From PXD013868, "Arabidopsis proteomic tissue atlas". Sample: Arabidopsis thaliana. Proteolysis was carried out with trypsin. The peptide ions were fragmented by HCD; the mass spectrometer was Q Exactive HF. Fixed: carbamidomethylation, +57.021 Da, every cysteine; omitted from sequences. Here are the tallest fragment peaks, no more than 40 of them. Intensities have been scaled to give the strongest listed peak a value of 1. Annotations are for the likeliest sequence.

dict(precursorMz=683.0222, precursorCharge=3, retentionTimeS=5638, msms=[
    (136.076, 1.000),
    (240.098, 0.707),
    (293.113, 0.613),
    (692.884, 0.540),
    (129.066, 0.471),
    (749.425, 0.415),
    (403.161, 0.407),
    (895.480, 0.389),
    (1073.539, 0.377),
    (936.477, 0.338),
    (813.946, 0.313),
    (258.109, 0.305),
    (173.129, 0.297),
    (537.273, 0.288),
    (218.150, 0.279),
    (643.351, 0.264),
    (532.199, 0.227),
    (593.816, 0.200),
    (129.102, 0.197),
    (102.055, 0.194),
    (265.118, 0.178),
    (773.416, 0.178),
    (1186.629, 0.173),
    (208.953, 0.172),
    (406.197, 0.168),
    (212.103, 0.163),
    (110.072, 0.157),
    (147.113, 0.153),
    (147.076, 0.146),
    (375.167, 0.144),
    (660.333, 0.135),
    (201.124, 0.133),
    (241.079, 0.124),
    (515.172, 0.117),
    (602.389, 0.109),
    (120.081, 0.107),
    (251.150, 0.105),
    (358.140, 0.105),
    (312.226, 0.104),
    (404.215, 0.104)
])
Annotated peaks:
147.113 → y(1)
218.150 → y(2)
404.215 → y(4)
660.333 → y(6)
773.416 → y(7)
936.477 → y(8)
1073.539 → y(9)
537.273 → y(9)^2+
1186.629 → y(10)
593.816 → y(10)^2+
643.351 → y(11)^2+
692.884 → y(12)^2+
749.425 → y(13)^2+
813.946 → y(14)^2+
895.480 → y(15)^2+
258.109 → b(2)
129.102 → y(1)-18
201.124 → y(2)-17
240.098 → b(2)-18
241.079 → b(2)-17
403.161 → b(3)-18
102.055 → a(1)
251.150 → internal LH
265.118 → internal YE-28
293.113 → internal YE
312.226 → internal IVV
406.197 → internal YEI
110.072 → immonium H
136.076 → immonium Y
Proposed peptide: EQYEIVVLHYIQQGEAK - 99%
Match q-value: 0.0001; Precursor neutral mass: 2046.045 Da